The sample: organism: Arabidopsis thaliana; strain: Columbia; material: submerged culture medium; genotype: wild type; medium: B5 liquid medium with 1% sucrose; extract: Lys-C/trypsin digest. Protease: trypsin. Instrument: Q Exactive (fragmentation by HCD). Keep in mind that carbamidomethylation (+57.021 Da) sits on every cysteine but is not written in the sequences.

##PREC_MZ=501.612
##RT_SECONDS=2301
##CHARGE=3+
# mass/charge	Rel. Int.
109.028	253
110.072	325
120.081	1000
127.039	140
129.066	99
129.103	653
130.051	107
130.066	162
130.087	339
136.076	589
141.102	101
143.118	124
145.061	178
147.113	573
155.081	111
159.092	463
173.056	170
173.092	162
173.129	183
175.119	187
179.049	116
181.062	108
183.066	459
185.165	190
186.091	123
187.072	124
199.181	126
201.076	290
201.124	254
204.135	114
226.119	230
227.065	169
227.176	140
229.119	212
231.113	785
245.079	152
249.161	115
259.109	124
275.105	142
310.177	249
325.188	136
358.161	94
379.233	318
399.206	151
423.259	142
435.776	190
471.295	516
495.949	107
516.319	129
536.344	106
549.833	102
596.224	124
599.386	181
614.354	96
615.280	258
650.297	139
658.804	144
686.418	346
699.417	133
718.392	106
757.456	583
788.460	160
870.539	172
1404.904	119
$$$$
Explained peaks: y1 at 147.113; y4 at 471.295; y5 at 599.386; y6 at 686.418; y7 at 757.456; y7^2 at 379.233; y8 at 870.539; y8^2 at 435.776; y10^2 at 549.833; y11^2 at 614.354; y1-H2O at 129.103; y1-NH3 at 130.087; b2-NH3 at 259.109; b5-H2O at 615.280; int. PQV at 325.188; int. EDI at 358.161; Imm-F at 120.081
Ranked matches:
* QFEDILASKPQVK (very strong, 99%)
Mods: none
Molecular formula: C68H111N17O21
Intensity explained: 39%
Neutral mass: 1501.814 Da